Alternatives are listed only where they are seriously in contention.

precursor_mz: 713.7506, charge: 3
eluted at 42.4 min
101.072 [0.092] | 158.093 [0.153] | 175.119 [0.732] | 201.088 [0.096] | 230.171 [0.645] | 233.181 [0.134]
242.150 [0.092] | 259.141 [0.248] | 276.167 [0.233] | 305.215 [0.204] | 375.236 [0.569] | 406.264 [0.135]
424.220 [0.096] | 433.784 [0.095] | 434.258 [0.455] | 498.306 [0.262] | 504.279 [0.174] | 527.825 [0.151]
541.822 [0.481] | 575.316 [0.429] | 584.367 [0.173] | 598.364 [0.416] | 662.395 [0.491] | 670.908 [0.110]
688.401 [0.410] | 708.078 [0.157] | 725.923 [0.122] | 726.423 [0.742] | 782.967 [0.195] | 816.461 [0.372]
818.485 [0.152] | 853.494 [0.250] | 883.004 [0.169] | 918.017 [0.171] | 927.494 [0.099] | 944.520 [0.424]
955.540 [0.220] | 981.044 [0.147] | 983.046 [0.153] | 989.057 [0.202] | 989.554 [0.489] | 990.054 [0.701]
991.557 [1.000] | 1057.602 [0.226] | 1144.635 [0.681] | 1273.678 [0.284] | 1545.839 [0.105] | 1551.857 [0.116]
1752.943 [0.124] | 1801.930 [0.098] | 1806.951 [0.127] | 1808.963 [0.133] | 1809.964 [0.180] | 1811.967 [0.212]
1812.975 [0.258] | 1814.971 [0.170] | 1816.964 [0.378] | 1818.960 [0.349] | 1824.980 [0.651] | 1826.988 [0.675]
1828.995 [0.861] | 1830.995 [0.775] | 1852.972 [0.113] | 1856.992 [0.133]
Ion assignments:
- 101.072: imm. Q
- 158.093: y1-NH3
- 175.119: y1
- 201.088: int(AE)
- 242.150: int(LQ)
- 259.141: y2-NH3
- 276.167: y2
- 305.215: tag ion
- 375.236: y3
- 406.264: a1
- 433.784: b2++
- 434.258: b1
- 498.306: b3++
- 504.279: y4
- 541.822: b4++
- 575.316: y5
- 598.364: b5++
- 662.395: b6++
- 688.401: y6
- 708.078: p-NH3+++
- 726.423: b7++
- 782.967: b8++
- 816.461: y7
- 818.485: b9++
- 853.494: y12++
- 883.004: b10++
- 927.494: y8-NH3
- 944.520: y8
- 1057.602: y9
- 1144.635: y10
- 1273.678: y11
Putative IDs:
  [TMTpro]-EK[TMTpro]ESLQQLAEVTR [0.99]
PTMs: a TMTpro tag on the N-terminus and a TMTpro tag on K2; Precursor error: +5.0 ppm; Backbone bonds with an ion: 12 of 12; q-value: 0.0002; Protein: Glucosidase 2 subunit beta (Prkcsh, O08795); Protein positions: 123-135; Species: Mus musculus; Observed mass: 2138.230 Da; Order taken from the database: none

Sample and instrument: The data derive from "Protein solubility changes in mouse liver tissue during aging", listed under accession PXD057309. Sample species: Mus musculus. Sample details: run type: fraction series; material: liver; fraction: 40. The sample was digested using trypsin. Setup: Orbitrap Exploris 480, HCD.